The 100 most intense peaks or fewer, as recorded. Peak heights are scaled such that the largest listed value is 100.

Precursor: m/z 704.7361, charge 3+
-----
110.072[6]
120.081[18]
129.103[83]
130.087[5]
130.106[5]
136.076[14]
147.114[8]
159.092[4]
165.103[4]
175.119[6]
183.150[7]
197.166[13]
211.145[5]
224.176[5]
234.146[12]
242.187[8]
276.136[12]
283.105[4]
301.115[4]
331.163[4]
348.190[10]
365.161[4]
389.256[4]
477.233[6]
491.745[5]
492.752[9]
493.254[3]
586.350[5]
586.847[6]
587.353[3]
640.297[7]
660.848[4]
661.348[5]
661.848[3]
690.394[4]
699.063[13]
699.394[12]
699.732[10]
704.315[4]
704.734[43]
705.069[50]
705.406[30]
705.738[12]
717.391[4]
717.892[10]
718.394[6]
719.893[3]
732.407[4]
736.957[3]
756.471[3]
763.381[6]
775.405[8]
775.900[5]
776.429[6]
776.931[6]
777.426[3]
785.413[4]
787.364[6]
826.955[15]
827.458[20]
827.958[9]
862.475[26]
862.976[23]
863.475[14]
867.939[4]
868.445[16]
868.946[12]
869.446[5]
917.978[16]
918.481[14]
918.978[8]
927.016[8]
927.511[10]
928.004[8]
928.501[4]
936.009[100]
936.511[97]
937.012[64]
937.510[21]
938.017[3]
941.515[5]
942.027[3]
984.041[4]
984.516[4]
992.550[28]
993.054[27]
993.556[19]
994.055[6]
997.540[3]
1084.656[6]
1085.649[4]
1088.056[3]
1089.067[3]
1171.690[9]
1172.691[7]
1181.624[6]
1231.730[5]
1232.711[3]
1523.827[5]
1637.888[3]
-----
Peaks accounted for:
| m/z | ion |
|---|---|
| 147.114 | y1 +K |
| 234.146 | y2 +S |
| 348.190 | y3 +N |
| 477.233 | y4 +E |
| 640.297 | y5 +Y |
| 787.364 | y6 +F |
| 1181.624 | y10 |
| 719.893 | y12^2 +TR |
| 776.429 | y13^2 +L |
| 826.955 | y14^2 +T |
| 862.475 | y15^2 +A |
| 936.009 | y16^2 +F |
| 992.550 | y17^2 +I |
| 242.187 | b2 +KI |
| 389.256 | b3 +F |
| 736.957 | b13^2 |
| 129.103 | y1-H2O |
| 130.087 | y1-NH3 |
| 331.163 | y3-NH3 |
| 660.848 | y11-NH3^2 |
| 984.041 | y17-NH3^2 |
| 224.176 | b2-H2O |
| 699.063 | precursor-NH3^3 |
| 704.734 | precursor^3 |
| 183.150 | PL-CO internal |
| 211.145 | PL internal |
| 120.081 | imm. F |
| 136.076 | imm. Y |
| 130.106 | y1-H2O M+1 |
| 661.348 | y11-NH3^2 M+1 |
| 661.848 | y11-NH3^2 M+2 |
| 699.394 | precursor-NH3^3 M+1 |
| 699.732 | precursor-NH3^3 M+2 |
| 705.069 | precursor^3 M+1 |
| 705.406 | precursor^3 M+2 |
| 705.738 | precursor^3 M+3 |
| 776.931 | y13^2 M+1 |
| 777.426 | y13^2 M+2 |
| 827.458 | y14^2 M+1 |
| 827.958 | y14^2 M+2 |
| 862.976 | y15^2 M+1 |
| 863.475 | y15^2 M+2 |
| 936.511 | y16^2 M+1 |
| 937.012 | y16^2 M+2 |
| 937.510 | y16^2 M+3 |
| 993.054 | y17^2 M+1 |
| 993.556 | y17^2 M+2 |
| 994.055 | y17^2 M+3 |
Possible identities:
#1 KIFATLTRPLALFYENSK [99%]
PTMs: none
Formula: C100H158N24O26
Intensity explained: 74%
Backbone bonds with an ion: 13 of 17
Protein: Telomere-associated protein RIF1 (RIF1, Q5UIP0)
Protein's organism: Homo sapiens

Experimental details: The sample material stems from Homo sapiens. The peptides come from proteins digested with trypsin. For these spectra the fragmentation method was HCD.